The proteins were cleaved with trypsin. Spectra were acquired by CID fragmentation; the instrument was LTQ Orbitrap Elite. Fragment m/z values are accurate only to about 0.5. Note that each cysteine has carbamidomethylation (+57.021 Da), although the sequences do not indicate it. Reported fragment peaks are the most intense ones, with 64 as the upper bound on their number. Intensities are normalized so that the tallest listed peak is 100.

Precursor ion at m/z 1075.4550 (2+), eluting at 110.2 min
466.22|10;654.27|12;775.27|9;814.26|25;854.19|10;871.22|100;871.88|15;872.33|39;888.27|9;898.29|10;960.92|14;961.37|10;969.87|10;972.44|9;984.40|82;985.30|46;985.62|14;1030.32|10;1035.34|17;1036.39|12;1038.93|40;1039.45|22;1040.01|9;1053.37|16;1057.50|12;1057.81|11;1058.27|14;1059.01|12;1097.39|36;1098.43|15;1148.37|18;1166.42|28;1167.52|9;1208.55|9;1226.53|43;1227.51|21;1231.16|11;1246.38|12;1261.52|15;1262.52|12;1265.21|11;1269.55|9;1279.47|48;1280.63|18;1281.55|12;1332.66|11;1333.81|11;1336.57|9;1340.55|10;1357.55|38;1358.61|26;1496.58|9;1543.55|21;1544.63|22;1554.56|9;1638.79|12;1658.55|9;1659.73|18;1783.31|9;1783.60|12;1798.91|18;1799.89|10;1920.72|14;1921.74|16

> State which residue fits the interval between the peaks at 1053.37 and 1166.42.
The distance between the peaks is 113.05, which fits the residue mass of leucine or isoleucine (L/I), 113.08.

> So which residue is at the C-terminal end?
N, that is, asparagine.

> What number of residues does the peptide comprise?
Residue count: 19.

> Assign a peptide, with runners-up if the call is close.
FGEGTDWMEILGCGMVHPN, probability 99%

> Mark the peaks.
466.22 [y4] | 654.27 [y6] | 814.26 [y7] | 871.22 [y8] | 984.40 [y9] | 1097.39 [y10] | 1226.53 [y11] | 1357.55 [y12] | 1543.55 [y13] | 1658.55 [y14] | 1053.37 [b9] | 1166.42 [b10] | 1279.47 [b11] | 1336.57 [b12] | 1496.58 [b13] | 1783.60 [b16] | 1920.72 [b17] | 960.92 [b17 2+] | 854.19 [y8-NH3] | 1340.55 [y12-NH3] | 775.27 [b7-H2O] | 1035.34 [b9-H2O] | 1148.37 [b10-H2O] | 1261.52 [b11-H2O] | 985.30 [y9 isotope] | 1036.39 [b9-H2O isotope] | 1098.43 [y10 isotope] | 1167.52 [b10 isotope] | 1227.51 [y11 isotope] | 1262.52 [b11-H2O isotope] | 1280.63 [b11 isotope] | 1358.61 [y12 isotope] | 1544.63 [y13 isotope] | 1921.74 [b17 isotope]

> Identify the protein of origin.
Phenylalanine--tRNA ligase alpha subunit (pheS, B5ZXS0, Rhizobium leguminosarum), residues 278 to 296 (shared; other genes: 1).

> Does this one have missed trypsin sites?
None present.

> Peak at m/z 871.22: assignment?
The ion y8 gives the peak at m/z 871.22; it corresponds to the last 8 residues (GCGMVHPN), charge 1+.

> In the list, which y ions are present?
y4, y6, y7, y8, y9, y10, y11, y12, y13 and y14.